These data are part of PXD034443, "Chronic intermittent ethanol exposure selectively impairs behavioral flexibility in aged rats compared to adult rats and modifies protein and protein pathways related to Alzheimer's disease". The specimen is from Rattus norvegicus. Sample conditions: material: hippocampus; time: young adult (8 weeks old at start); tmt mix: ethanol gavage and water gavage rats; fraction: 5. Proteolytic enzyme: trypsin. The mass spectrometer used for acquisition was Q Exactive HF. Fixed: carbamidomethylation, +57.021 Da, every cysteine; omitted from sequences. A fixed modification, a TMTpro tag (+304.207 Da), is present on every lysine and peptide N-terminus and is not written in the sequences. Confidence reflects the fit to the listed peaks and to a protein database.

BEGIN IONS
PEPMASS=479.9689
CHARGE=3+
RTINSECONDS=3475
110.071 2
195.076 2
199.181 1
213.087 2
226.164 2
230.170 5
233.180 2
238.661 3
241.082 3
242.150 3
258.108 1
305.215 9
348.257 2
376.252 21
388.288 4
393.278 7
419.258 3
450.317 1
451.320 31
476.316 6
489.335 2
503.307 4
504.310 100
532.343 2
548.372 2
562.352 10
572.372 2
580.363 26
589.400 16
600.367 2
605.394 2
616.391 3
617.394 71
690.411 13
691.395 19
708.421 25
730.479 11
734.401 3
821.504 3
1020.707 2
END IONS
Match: AQLIQEK
Match confidence: leaning, 65%
Not ruled out: AQIIQEK, doubtful, 25%; AQLLQEK, doubtful, 5%
Leucine and isoleucine cannot be told apart here.
Assigned peaks for the leading candidate: 226.164 (y1(2+)), 242.150 (internal QL), 258.108 (internal QE), 305.215 (tag ion), 348.257 (a1), 376.252 (b1), 451.320 (y1), 476.316 (a2), 504.310 (b2), 562.352 (y2-H2O), 580.363 (y2), 589.400 (a3), 600.367 (b3-NH3), 617.394 (b3), 690.411 (y3-H2O), 691.395 (y3-NH3), 708.421 (y3), 730.479 (b4), 821.504 (y4)